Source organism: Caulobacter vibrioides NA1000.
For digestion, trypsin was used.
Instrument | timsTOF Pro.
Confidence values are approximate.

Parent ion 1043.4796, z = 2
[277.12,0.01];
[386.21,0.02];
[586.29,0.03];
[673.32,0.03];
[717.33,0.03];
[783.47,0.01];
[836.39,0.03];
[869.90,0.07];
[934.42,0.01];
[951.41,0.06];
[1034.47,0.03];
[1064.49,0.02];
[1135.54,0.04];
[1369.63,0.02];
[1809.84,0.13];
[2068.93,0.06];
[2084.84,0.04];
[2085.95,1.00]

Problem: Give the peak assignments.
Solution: b2 277.12, y4 386.21, y6 586.29, y7 673.32, b7 717.33, y8 836.39, y17++ 869.90, b9 951.41, p-H2O++ 1034.47, y10 1064.49, b11 1135.54, y13 1369.63, y18 1809.84, p 2085.95

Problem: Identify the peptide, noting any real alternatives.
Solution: FEAPTGNSFAIDYSAEGGPR
P(correct): 0.99

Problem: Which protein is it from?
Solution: ATP-dependent helicase hrpB (CCNA_01243, A0A0H3C8Z1), residues 720 to 739.

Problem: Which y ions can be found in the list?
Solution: y4, y6, y7, y8, y10, y13, y17 and y18.

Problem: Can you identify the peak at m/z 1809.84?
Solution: Ion: y18. m/z: 1809.84. Corresponds to the last 18 residues (APTGNSFAIDYSAEGGPR), charge 1+.

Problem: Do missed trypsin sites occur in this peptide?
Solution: Zero.